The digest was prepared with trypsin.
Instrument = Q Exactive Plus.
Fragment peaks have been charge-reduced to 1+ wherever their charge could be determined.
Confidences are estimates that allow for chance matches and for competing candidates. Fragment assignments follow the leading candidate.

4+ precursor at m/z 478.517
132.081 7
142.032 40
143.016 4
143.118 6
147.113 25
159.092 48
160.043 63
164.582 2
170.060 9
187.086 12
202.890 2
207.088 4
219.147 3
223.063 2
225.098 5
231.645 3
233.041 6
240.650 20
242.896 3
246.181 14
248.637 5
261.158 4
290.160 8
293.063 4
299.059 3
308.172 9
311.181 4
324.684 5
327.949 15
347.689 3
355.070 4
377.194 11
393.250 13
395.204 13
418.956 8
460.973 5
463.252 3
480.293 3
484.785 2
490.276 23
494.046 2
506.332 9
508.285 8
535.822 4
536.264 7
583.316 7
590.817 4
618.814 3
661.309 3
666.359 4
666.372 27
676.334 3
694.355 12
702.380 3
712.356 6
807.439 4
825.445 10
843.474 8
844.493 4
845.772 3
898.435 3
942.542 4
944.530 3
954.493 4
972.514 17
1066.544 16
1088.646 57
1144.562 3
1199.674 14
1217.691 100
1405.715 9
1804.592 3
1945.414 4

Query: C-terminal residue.
The residue is lysine (K).

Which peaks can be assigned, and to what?
147.113 = y1, 246.181 = y2, 393.250 = y3, 506.332 = y4, 1088.646 = y9, 1217.691 = y10, 702.380 = y11++, 308.172 = b3, 395.204 = b4, 508.285 = b5, 347.689 = b6++, 1066.544 = b9, 1405.715 = b12, 535.822 = y9-H2O++, 1199.674 = y10-H2O, 290.160 = b3-H2O, 377.194 = b4-H2O, 490.276 = b5-H2O, 143.118 = a2, 480.293 = a5, 207.088 = internal HS-H2O, 225.098 = internal HS, 261.158 = internal LF, 159.092 = W immonium

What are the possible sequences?
GIHSLWESRLPELFVK
Est. probability: 99%

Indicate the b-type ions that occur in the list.
b3, b4, b5, b6, b9 and b12.

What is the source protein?
S1/P1 Nuclease (SAMN05444388_110104, A0A1M5SRC4), residues 165 to 180.